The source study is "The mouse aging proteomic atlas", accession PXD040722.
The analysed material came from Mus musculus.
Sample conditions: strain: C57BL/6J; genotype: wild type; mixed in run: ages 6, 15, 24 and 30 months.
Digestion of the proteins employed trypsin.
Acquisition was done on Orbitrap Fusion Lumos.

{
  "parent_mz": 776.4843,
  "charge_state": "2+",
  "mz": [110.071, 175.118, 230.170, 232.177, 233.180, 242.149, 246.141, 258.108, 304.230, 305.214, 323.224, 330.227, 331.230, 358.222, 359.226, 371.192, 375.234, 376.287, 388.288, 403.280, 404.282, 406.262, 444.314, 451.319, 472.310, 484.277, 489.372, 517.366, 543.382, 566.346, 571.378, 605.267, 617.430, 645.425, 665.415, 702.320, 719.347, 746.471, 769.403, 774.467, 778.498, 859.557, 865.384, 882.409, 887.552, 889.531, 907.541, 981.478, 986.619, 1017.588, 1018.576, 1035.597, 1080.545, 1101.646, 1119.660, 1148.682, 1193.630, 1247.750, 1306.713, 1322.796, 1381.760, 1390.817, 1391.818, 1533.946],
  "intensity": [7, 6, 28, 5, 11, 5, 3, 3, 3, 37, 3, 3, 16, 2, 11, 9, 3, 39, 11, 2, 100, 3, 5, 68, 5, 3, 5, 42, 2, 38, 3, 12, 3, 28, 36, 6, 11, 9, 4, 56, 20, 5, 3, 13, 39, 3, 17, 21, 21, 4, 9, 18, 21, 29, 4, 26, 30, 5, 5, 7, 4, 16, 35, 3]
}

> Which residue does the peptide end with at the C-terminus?
K = lysine.

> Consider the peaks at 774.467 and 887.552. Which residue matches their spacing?
Gap 113.085: leucine or isoleucine (L/I), residue mass 113.084.

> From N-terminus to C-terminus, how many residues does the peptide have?
8 residues in total.

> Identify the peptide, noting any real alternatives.
(tmtpro)-VIQEIVDK(tmtpro) 99%

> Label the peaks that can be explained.
int IQ 242.149 | int QE 258.108 | intact tag 305.214 | int IQE 371.192 | a(1) 376.287 | b(1) 404.282 | y(1) 451.319 | int IQEI 484.277 | a(2) 489.372 | b(2) 517.366 | y(2) 566.346 | a(3) 617.430 | b(3) 645.425 | y(3) 665.415 | a(4) 746.471 | b(4) 774.467 | y(4) 778.498 | a(5) 859.557 | b(5) 887.552 | y(5)-H2O 889.531 | y(5) 907.541 | b(6) 986.619 | y(6)-H2O 1017.588 | y(6)-NH3 1018.576 | y(6) 1035.597 | b(7) 1101.646 | y(7) 1148.682

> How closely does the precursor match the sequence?
We calculate m/z 776.4837, so the error is +0.7 ppm.